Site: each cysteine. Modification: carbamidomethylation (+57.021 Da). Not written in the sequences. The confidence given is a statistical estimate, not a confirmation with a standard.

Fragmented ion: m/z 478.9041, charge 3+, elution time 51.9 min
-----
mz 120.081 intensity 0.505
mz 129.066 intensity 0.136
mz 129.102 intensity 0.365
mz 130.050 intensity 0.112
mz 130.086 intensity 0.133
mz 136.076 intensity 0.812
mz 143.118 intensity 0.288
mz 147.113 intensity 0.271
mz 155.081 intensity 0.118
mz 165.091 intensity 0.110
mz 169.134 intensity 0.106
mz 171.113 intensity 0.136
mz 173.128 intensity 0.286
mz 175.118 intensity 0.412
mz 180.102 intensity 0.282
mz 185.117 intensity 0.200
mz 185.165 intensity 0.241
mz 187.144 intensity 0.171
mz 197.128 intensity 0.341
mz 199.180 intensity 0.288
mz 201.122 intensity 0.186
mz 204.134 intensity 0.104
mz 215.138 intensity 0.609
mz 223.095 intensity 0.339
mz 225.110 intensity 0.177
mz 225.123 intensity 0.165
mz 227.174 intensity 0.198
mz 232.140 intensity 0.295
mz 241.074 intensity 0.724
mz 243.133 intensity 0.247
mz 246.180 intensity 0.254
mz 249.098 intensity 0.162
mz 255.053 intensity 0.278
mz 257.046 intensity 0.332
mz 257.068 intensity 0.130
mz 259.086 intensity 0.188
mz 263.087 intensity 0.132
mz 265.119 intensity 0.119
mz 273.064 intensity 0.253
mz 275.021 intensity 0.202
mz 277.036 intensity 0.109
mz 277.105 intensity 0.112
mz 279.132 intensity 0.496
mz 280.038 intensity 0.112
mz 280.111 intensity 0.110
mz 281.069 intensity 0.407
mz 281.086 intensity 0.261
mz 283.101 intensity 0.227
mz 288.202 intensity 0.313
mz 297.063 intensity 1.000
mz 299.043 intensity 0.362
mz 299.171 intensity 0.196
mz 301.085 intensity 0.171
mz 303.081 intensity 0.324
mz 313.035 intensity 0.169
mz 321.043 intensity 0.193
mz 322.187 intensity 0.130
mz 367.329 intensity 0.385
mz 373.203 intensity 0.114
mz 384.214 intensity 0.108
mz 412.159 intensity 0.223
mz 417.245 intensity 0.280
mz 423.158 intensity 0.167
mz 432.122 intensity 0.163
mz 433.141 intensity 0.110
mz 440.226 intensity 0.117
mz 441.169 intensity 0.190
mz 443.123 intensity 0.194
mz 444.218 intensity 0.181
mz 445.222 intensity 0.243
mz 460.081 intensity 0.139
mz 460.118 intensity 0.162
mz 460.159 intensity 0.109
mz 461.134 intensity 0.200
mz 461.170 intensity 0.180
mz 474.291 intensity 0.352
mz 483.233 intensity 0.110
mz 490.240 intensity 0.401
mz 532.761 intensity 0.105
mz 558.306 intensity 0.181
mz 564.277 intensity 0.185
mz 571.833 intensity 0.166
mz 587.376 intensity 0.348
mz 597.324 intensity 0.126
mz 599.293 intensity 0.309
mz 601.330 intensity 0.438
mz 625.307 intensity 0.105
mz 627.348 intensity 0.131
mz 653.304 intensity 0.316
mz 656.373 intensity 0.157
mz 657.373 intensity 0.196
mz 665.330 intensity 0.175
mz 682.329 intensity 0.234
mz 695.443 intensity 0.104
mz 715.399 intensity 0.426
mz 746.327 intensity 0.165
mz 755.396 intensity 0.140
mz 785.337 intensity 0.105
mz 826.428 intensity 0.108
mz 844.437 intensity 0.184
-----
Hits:
* ELQHYVTM[+15.9949]ELR (prob. 99%)
Share of listed intensity explained: 19% | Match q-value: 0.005 | Protein match: Serine/threonine-protein kinase mTOR (MTOR, P42345) | Protein positions: 43-53 | Protein's organism: Homo sapiens | Precursor neutral mass: 1433.690 Da | Order not fixed by the main ion series: E1-L2, H4-V6
Annotated peaks: 136.076 Y immonium, 175.118 y1, 215.138 a2, 225.123 b2-H2O, 243.133 b2, 288.202 y2, 417.245 y3, 490.240 b4-H2O, 532.761 y8++, 564.277 y4, 601.330 y5-CH4SO, 653.304 b5-H2O, 665.330 y5

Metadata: The sample derives from Homo sapiens. Sample conditions: strain: hTERT ipn02.3 2lambda Schwann cell line; material: cultured Schwann cells; genotype: NF2 knockout; clone: NF2 knockout clone 3; medium: DMEM with 10% fetal bovine serum; extract: multiplexed kinase inhibitor bead (MIB) enrichment. The proteins were cleaved with trypsin. The mass spectrometer used was Q Exactive HF, with HCD as the fragmentation method.